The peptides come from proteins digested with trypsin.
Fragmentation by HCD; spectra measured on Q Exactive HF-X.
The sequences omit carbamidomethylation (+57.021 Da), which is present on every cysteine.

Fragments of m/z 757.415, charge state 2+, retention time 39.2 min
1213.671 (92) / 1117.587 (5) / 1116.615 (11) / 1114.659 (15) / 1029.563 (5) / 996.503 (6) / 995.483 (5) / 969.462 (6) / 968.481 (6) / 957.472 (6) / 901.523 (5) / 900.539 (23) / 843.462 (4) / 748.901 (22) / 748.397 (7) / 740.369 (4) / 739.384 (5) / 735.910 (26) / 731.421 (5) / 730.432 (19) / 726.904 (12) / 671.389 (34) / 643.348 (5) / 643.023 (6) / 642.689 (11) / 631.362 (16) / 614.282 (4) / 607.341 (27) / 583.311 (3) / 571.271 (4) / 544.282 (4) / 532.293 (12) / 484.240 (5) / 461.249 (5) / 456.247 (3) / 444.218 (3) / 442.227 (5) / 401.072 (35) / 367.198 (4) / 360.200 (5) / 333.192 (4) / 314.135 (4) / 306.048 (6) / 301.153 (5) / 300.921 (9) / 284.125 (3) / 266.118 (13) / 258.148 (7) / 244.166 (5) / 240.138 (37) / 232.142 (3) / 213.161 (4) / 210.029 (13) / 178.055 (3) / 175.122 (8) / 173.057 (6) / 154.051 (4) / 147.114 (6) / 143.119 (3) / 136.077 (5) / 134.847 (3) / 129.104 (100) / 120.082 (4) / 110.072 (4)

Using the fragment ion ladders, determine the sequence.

Precursor m/z 757.415 at 2+ works out to 1512.815 Da neutral mass.

y ladder, starting at 19.018 for water plus a proton, read from the C-terminus:
y1 175.122: +156.104 = R
y2 232.142: +57.020 = G
y? 360.200: +128.058 = a gap that fits Q, or A + G (order open)
y? 461.249: +101.049 = T
y? 532.293: +71.044 = A
y? 631.362: +99.069 = V
y? 730.432: +99.070 = V
y? 900.539: +170.107 = a gap that fits A + V, or G + L/I (order open)
y? 1029.563: +129.024 = E
y? 1116.615: +87.052 = S
y? 1213.671: +97.056 = P
Last y ion to whole peptide (MH+): 300.15 = an unresolved gap

Stepping through the b ions from the N-terminus, beginning from a proton (1.007):
b? 173.057: +172.050 = a gap that fits D + G (order open)
b? 301.153: +128.096 = K
b? 614.282: +313.129 = an unresolved gap

These singly charged ions give only part of the sequence: (172.050 Da)KPSE(170.107 Da)VVAT(128.058 Da)GR.

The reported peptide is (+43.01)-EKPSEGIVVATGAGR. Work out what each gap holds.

172.050: (+43.01)-E, 172.048 by calculation
170.107: GI, 170.106 by calculation
128.058: GA, 128.059 by calculation
Whole peptide: calculated 1512.790 Da, measured 1512.815.

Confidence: strong, 85%
Annotation: 173.057 -> b_1+; 175.122 -> y_1+; 213.161 -> internal IV; 232.142 -> y_2+; 284.125 -> b_2-NH3+; 301.153 -> b_2+; 360.200 -> y_4+; 442.227 -> b_8++; 444.218 -> y_5-NH3+; 461.249 -> y_5+; 532.293 -> y_6+; 607.341 -> y_13++; 614.282 -> b_5+; 631.362 -> y_7+; 671.389 -> y_14++; 730.432 -> y_8+; 748.397 -> precursor-H2O++; 748.901 -> precursor-NH3++; 900.539 -> y_10+; 1029.563 -> y_11+; 1116.615 -> y_12+; 1213.671 -> y_13+